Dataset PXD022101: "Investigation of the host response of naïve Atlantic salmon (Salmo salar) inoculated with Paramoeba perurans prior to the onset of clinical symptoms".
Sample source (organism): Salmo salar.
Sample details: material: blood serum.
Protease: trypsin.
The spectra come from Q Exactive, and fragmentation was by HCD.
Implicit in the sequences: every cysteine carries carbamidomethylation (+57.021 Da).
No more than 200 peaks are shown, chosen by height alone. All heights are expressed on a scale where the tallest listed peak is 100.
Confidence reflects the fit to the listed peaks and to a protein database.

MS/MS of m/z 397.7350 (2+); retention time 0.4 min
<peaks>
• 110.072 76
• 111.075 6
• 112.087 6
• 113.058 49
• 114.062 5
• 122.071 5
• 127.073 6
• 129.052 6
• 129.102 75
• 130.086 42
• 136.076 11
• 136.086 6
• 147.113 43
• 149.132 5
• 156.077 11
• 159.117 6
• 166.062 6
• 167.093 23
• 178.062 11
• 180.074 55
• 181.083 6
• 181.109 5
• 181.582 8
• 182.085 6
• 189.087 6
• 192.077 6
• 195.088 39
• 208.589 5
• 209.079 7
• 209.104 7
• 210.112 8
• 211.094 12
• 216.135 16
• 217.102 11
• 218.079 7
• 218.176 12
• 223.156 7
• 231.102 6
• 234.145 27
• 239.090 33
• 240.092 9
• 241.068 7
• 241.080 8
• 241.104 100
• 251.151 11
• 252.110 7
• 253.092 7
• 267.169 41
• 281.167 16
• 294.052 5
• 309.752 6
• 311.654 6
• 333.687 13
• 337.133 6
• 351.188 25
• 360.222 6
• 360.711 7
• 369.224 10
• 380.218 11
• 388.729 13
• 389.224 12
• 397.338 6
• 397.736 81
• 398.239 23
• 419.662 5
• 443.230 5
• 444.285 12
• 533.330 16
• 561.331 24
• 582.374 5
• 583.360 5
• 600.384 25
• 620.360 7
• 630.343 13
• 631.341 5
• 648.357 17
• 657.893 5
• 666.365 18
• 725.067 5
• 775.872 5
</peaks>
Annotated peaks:
147.113 y1
234.145 y2
444.285 y4
600.384 y5
369.224 y6^2+
195.088 b2
351.188 b3
561.331 b5
281.167 b5^2+
648.357 b6
129.102 y1-H2O
130.086 y1-NH3
216.135 y2-H2O
582.374 y5-H2O
583.360 y5-NH3
360.222 y6-H2O^2+
360.711 y6-NH3^2+
630.343 b6-H2O
167.093 a2
533.330 a5
620.360 a6
388.729 precursor-H2O^2+
389.224 precursor-NH3^2+
397.736 precursor^2+
110.072 Imm-H
112.087 Imm-R-NH3
111.075 Imm-H iso1
398.239 precursor^2+ iso1
631.341 b6-H2O iso1
Peptide candidates:
1. GHRPLSK: probable
Monoisotopic mass: 793.4559 Da | Mass error: -0.5 ppm | Share of listed intensity explained: 52% | Protein match: Fibrinogen beta chain (LOC106590856, A0A1S3QC25) | Residues: 39-45 | Taxon: Salmo salar